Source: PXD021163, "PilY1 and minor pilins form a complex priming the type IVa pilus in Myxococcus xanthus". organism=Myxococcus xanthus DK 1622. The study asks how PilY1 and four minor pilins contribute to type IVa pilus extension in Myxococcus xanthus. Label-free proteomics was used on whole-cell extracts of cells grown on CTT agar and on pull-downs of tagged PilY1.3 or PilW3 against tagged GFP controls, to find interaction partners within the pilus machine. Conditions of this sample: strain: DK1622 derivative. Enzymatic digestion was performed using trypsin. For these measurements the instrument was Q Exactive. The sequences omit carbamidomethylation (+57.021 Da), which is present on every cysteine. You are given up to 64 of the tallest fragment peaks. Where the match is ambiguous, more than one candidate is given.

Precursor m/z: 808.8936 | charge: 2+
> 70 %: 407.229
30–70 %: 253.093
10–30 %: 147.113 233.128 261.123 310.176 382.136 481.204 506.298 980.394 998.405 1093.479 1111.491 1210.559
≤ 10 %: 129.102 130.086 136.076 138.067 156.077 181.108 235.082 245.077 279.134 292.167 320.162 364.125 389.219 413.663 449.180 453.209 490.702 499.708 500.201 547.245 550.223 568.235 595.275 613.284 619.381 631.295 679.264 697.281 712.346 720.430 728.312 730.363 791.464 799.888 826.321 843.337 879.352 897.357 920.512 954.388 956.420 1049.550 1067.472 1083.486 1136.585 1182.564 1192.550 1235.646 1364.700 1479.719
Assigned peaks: 407.229 y3; 253.093 b2; 1210.559 b11; 233.128 internal PY-CO; 147.113 y1; 261.123 internal PY; 1111.491 b10; 310.176 y2; 1093.479 b10-H2O; 481.204 b4; 980.394 b9-H2O; 382.136 b3; 506.298 y4; 998.405 b9; 897.357 b8; 364.125 b3-H2O; 1136.585 y10; 826.321 b7; 129.102 y1-H2O; 490.702 b9-H2O 2+; 130.086 y1-NH3; 1479.719 y13; 1192.550 b11-H2O; 1364.700 y12; 697.281 b6; 389.219 y3-H2O; 453.209 a4; 547.245 b10-H2O 2+; 799.888 precursor-H2O 2+; 1235.646 y11; 499.708 b9 2+; 568.235 b5; 679.264 b6-H2O; 1182.564 a11; 292.167 y2-H2O; 920.512 y8; 235.082 b2-H2O; 619.381 y5; 449.180 b8 2+; 1049.550 y9; 720.430 y6; 136.076 Y immonium; 245.077 internal DE; 550.223 b5-H2O; 791.464 y7; 879.352 b8-H2O; 413.663 b7 2+
Top hit: HDEVSEEATLVPYK
Certainty: very strong, 99%
Chemical formula: C71H109N17O26
Mass error: -0.2 ppm
Protein match: Chaperone protein DnaK (dnaK, A0AAE6KSK2)
Position in protein: 77-90
Species: Myxococcus xanthus
Stretches of unproven order: none